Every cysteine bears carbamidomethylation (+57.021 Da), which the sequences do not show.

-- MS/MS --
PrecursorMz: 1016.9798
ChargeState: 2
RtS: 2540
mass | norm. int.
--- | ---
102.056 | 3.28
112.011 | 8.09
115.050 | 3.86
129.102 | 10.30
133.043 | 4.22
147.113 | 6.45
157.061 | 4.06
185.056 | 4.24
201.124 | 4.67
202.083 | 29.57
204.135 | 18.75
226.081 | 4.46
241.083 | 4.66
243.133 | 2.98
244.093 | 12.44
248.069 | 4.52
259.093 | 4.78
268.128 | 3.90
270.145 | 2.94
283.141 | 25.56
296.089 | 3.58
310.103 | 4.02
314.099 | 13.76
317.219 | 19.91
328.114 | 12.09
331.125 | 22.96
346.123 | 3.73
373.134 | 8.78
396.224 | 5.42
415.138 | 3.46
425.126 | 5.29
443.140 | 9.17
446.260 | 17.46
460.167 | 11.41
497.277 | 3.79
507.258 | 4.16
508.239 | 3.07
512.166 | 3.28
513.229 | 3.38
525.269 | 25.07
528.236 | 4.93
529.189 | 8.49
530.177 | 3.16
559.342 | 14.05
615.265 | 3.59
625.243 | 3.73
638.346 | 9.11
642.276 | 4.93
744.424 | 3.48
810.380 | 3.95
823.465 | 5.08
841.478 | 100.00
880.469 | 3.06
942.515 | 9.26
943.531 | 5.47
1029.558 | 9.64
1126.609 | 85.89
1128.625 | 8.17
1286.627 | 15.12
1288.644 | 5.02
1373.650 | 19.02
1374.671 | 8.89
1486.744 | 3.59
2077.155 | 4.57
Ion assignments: y1 147.113, y2 204.135, y3 317.219, y4 446.260, y5 559.342, y7 744.424, y8 841.478, y9 942.515, y10 1029.558, y11 1126.609, y12 1286.627, y14 1486.744, b2 202.083, b3 331.125, b4 460.167, y1-H2O 129.102, y8-H2O 823.465, b2-NH3 185.056, b3-NH3 314.099, b4-NH3 443.140, b5-H2O 529.189, b5-NH3 530.177, b6-H2O 642.276, internal SL 201.124, internal NE-H2O 226.081, internal EE-H2O 241.083, internal LE 243.133, internal NE 244.093, internal SC 248.069, internal EE 259.093, internal PGQ 283.141, internal EES-H2O 328.114, internal EES 346.123, internal NEE 373.134, internal PGQL 396.224, internal PGQLE 525.269, internal PGQLEL 638.346, immonium E 102.056, immonium C(cam) 133.043
Candidates: {"SNEESLSCPSTPGQLELGK": "almost certain"}
Mods: only the fixed ones | Chemical formula: C83H137N23O34S | Theoretical neutral mass: 2031.9419 Da | From protein: Peptidase T (pepT, S5ZNZ6) | Precursor neutral mass: 2031.945 Da | Order taken from the database: S1-N2, L6-S7, G13-Q14

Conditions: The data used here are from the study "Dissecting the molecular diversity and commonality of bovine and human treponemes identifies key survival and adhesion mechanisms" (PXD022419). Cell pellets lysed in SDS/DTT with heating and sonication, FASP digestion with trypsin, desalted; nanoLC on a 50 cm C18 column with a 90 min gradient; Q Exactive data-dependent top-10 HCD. Experimental condition: organism: Treponema pedis; material: cell pellet. Protease used: trypsin. Note that the instrument was Q Exactive.